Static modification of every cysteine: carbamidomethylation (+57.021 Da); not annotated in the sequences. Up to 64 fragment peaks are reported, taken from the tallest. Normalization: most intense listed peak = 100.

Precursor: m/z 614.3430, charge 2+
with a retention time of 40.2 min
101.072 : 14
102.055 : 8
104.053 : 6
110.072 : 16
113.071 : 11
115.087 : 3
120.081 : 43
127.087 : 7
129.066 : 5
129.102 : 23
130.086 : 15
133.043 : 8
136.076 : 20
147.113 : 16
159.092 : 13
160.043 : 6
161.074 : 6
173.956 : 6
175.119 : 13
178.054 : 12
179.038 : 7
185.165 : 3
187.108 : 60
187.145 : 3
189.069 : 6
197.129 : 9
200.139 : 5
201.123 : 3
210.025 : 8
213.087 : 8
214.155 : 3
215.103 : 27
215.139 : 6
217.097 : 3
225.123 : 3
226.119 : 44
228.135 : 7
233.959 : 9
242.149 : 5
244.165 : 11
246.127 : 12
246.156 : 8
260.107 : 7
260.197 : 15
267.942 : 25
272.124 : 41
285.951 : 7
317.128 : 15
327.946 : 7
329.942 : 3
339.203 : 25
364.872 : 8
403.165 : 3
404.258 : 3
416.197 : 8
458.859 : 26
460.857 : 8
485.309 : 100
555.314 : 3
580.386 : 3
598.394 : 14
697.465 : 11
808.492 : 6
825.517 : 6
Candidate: DVGMQVIPQIK
Match probability: 99%
Modified residues: none
Chemical formula: C54H94N14O16S
Mass error: +1.8 ppm
Backbone bonds with an ion: 8 of 10
From protein: Dynein axonemal intermediate chain 3 (DNAI3, Q8IWG1)
Position in protein: 229-239
Species: Homo sapiens
Order not shown by the fragments: D1-V2, P8-Q9
Fragment matches: 147.11 [y1], 260.20 [y2], 485.31 [y4], 598.39 [y5], 697.47 [y6], 825.52 [y7], 215.10 [b2], 272.12 [b3], 403.17 [b4], 129.10 [y1-H2O], 130.09 [y1-NH3], 808.49 [y7-NH3], 187.11 [a2], 317.13 [int. GMQ], 339.20 [int. IPQ], 416.20 [int. VGMQ], 101.07 [Imm-Q], 104.05 [Imm-M]

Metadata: The sample is from Homo sapiens. Conditions of this sample: material: ejaculated spermatozoa. The digesting enzyme was trypsin. For these spectra the fragmentation method was HCD.